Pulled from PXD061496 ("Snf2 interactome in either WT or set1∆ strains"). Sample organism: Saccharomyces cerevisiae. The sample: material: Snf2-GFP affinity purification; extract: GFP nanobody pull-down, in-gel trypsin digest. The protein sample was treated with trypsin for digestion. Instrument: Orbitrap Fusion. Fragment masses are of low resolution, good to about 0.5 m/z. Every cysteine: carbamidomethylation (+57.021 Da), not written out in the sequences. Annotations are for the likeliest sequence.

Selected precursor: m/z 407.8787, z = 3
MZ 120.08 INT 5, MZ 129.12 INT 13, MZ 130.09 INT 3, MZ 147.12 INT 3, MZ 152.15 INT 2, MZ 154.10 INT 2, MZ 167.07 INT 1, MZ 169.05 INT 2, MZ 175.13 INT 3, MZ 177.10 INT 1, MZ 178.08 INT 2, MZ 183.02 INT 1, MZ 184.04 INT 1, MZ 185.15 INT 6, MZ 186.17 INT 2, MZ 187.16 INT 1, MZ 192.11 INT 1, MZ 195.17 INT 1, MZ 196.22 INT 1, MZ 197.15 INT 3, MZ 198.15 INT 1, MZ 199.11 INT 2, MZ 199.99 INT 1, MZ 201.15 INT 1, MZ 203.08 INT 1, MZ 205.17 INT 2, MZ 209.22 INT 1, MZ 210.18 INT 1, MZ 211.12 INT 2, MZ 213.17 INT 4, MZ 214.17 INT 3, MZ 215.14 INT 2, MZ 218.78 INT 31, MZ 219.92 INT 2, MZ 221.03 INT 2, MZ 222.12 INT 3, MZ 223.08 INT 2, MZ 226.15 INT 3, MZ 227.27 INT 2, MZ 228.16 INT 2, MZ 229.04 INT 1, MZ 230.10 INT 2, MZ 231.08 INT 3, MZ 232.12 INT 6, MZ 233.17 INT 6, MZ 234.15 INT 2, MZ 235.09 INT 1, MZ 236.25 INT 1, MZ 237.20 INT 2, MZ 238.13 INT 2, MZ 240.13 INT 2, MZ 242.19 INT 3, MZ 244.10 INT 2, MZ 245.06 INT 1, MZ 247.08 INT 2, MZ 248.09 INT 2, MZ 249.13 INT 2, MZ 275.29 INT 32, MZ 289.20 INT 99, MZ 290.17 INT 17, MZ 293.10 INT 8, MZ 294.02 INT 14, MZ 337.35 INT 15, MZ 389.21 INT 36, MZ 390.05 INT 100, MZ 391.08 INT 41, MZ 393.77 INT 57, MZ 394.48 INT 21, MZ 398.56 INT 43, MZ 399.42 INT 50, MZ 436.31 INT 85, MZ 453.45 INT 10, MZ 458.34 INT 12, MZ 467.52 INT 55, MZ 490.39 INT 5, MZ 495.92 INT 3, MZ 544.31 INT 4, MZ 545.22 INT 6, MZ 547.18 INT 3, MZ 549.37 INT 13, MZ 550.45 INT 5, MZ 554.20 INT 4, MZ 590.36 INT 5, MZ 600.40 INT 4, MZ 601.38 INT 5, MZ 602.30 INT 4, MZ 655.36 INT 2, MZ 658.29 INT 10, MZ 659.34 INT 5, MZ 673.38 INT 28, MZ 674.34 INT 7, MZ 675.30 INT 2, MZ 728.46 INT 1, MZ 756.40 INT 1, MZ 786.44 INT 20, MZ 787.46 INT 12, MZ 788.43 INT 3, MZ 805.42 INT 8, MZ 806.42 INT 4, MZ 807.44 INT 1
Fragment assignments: 175.13 y1; 232.12 y2; 289.20 y3; 436.31 y4; 218.78 y4(2+); 549.37 y5; 275.29 y5(2+); 228.16 b2; 544.31 b6; 673.38 b7; 337.35 b7(2+); 786.44 b8; 393.77 b8(2+); 467.52 b9(2+); 495.92 b10(2+); 655.36 b7-18; 458.34 b9-18(2+); 120.08 immonium F; 550.45 y5 13C; 674.34 b7 13C; 787.46 b8 13C
Candidate: KVGSN[Deamidated]GELFGGR (highly likely)
Modifications: deamidation on N5 | Calculated monoisotopic mass: 1220.6150 Da | Precursor error: -0.6 ppm | Explained intensity: 49% | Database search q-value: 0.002 | Source protein: SWI/SNF global transcription activator complex subunit SWP82 (SWP82, P43554) | Position in protein: 99-110